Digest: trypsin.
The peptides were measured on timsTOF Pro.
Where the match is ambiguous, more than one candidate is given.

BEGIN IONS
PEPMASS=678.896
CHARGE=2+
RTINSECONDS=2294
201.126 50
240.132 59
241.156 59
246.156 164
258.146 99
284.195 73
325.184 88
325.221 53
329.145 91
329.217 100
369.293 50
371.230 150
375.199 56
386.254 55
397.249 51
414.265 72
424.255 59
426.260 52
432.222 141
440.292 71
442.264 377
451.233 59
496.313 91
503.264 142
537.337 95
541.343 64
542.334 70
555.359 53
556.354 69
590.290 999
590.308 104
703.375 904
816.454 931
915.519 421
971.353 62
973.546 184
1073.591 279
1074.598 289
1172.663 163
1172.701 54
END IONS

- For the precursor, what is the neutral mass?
  1355.777 Da [(m/z − 1.00728) × 2].

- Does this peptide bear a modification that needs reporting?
  The answer is no.

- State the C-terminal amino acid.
  Residue: arginine (R).

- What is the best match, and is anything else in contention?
  AIVTGVLLSAGEAR
Conf.: 99%
Not ruled out: nothing close

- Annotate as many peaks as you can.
  246.156 (y2), 258.146 (int. VTG), 284.195 (b3), 329.145 (int. AGEA), 371.230 (int. IVTG), 375.199 (y3), 424.255 (b5-H2O), 432.222 (y4), 442.264 (b5), 503.264 (y5), 541.343 (b6), 590.290 (y6), 703.375 (y7), 816.454 (y8), 915.519 (y9), 1073.591 (y11), 1074.598 (y11 13C), 1172.663 (y12)

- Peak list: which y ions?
  y2, y3, y4, y5, y6, y7, y8, y9, y11 and y12.